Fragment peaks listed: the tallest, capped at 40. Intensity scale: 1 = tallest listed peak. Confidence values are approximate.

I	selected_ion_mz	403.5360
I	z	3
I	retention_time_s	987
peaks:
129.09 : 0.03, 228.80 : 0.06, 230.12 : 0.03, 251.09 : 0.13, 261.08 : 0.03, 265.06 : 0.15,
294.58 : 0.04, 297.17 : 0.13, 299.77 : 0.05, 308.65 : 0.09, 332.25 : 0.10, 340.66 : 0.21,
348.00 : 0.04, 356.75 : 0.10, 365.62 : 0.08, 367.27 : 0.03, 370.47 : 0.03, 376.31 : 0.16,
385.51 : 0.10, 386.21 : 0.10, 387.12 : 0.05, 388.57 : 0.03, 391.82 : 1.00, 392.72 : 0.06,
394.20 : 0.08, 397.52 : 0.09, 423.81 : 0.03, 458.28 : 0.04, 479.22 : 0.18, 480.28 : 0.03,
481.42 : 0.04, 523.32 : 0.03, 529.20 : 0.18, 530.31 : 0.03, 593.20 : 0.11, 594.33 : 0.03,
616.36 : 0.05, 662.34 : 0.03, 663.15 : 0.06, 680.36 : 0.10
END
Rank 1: TKDLASNAM[+15.9949]NK
Estimated probability: 99%
Lower-ranked matches: none in contention
PTMs: oxidation on M9
Monoisotopic mass: 1207.5867 Da
Error: -0.4 ppm
Intensity explained: 47%
Bond coverage: 6 of 10
Neutral mass: 1207.586 Da
Order taken from the database: T1-K2, D3-L4, A8-M9, N10-K11
Peak assignments:
261.08: y2+
479.22: y4+
593.20: y5+
297.17: y5++
680.36: y6+
340.66: y6++
376.31: y7++
230.12: b2+
458.28: b4+
529.20: b5+
265.06: b5++
616.36: b6+
308.65: b6++
365.62: b7++
129.09: y1-H2O+
356.75: b7-H2O++
397.52: parent-H2O+++
480.28: y4+ isotope
530.31: b5+ isotope
594.33: y5+ isotope

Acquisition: Sample conditions: organism: Bacillus subtilis; strain: 168 trp+; material: cells; extract: Arg-C digest; method: LTQ Orbitrap Elite, CID. Fragmentation method: CID. Low-resolution MS/MS; allow 0.5 m/z on fragment masses.